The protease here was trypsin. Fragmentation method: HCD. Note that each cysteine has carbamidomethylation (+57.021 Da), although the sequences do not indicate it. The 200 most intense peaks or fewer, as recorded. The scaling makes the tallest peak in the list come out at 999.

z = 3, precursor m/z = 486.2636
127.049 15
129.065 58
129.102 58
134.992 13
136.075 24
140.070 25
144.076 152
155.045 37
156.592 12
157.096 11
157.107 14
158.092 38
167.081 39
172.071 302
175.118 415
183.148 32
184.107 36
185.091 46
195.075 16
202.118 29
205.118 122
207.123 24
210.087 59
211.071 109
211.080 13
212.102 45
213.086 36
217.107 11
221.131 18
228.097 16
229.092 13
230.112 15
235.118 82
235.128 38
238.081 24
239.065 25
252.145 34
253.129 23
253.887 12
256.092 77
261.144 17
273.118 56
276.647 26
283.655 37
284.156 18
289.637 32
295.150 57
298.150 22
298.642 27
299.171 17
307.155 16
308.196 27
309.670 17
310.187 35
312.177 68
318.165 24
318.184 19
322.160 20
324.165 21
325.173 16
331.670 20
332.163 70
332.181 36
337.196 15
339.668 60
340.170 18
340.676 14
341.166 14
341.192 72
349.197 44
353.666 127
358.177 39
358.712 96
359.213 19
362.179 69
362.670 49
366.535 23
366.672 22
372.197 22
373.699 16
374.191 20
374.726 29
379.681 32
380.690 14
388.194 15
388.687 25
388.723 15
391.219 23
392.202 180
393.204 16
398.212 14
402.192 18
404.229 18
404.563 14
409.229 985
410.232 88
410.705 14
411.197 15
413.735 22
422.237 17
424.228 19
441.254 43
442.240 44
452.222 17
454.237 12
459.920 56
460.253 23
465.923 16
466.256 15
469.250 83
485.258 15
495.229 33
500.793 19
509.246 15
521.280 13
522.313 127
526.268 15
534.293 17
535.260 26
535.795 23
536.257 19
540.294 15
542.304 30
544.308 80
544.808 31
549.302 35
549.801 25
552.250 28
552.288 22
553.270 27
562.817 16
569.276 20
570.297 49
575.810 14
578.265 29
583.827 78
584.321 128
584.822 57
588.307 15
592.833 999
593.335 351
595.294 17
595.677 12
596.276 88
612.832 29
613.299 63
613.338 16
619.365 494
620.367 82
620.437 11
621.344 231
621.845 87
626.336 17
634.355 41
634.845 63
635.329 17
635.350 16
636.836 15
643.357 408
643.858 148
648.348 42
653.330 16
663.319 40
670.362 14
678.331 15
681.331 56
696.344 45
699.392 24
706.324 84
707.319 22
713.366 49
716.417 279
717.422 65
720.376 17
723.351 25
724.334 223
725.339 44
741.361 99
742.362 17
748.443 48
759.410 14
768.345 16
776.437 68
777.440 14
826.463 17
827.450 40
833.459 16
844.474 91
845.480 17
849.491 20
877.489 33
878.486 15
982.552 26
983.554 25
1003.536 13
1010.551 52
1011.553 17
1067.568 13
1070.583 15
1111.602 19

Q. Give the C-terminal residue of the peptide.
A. Arginine (R)

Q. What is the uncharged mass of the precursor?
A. It is 1455.769 Da, since (m/z − 1.00728) × 3 gives that value.

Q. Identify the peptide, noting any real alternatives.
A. (+43.01)-QTPSRQPPLPHR
Match probability: 99%

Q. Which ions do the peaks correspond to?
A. 175.12 y1, 312.18 y2, 156.59 y2²⁺, 409.23 y3, 205.12 y3²⁺, 522.31 y4, 619.37 y5, 310.19 y5²⁺, 716.42 y6, 358.71 y6²⁺, 844.47 y7, 500.79 y8²⁺, 544.31 y9²⁺, 592.83 y10²⁺, 643.36 y11²⁺, 172.07 b1, 273.12 b2, 613.30 b5, 307.16 b5²⁺, 741.36 b6, 157.11 y1-H2O, 158.09 y1-NH3, 295.15 y2-NH3, 391.22 y3-H2O, 392.20 y3-NH3, 699.39 y6-NH3, 827.45 y7-NH3, 1070.58 y9-NH3, 535.80 y9-NH3²⁺, 583.83 y10-H2O²⁺, 584.32 y10-NH3²⁺, 634.36 y11-H2O²⁺, 634.85 y11-NH3²⁺, 256.09 b2-NH3, 595.29 b5-H2O, 596.28 b5-NH3, 298.15 b5-H2O²⁺, 298.64 b5-NH3²⁺, 723.35 b6-H2O, 724.33 b6-NH3, 362.18 b6-H2O²⁺, 362.67 b6-NH3²⁺, 410.71 b7-H2O²⁺, 411.20 b7-NH3²⁺, 144.08 a1, 713.37 a6, 157.10 int PS-CO, 167.08 int PS-H2O, 185.09 int PS, 207.12 int PH-CO, 235.12 int PH, 308.20 int PPL, 341.19 int PSR, 372.20 int SRQ, 442.24 int TPSR, 469.25 int PSRQ, 542.30 int PPLPH, 359.21 y6²⁺ iso1, 393.20 y3-NH3 iso1, 410.23 y3 iso1, 544.81 y9²⁺ iso1, 584.82 y10-NH3²⁺ iso1, 593.34 y10²⁺ iso1, 620.37 y5 iso1, 635.35 y11-NH3²⁺ iso1, 643.86 y11²⁺ iso1, 717.42 y6 iso1, 725.34 b6-NH3 iso1, 742.36 b6 iso1, 845.48 y7 iso1

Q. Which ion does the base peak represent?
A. The signal at m/z 592.833 corresponds to y10²⁺, namely the last 10 residues (PSRQPPLPHR), charge 2+.

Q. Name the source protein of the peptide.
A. KH domain-containing, RNA-binding, signal transduction-associated protein 1 (KHDRBS1, Q07666), residues 32 to 43.